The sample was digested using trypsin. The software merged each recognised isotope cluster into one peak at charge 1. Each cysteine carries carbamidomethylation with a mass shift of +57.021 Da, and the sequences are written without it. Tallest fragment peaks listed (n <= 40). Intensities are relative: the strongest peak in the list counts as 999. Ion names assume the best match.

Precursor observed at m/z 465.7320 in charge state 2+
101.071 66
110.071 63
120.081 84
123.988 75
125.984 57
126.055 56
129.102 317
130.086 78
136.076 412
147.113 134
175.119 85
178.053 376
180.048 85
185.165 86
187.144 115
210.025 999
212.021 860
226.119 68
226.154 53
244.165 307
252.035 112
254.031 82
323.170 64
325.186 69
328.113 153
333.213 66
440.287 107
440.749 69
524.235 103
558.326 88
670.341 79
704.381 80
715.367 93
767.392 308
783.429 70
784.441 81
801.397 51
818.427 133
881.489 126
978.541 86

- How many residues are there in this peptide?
  Residues: 8.

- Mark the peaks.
  y1 +K = 147.113 | y2 +P = 244.165 | y4 +PV = 440.287 | y6 +DD = 670.341 | y7 +P = 767.392 | y1-18 = 129.102 | y1-17 = 130.086 | y2-18 = 226.154 | int. PDD = 328.113 | int. PDDPV = 524.235 | immonium Y = 136.076

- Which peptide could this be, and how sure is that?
  YPDDPVPK
Match confidence: 0.99
Lower-ranked matches: n/a

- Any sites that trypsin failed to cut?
  None were missed.

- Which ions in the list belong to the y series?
  y1, y2, y4, y6 and y7.

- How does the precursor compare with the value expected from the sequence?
  Error 0.0 ppm vs. calculated m/z 465.7320.

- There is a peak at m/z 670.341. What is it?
  m/z: 670.341 | Ion: y6 | Description: the last 6 residues (DDPVPK), charge 1+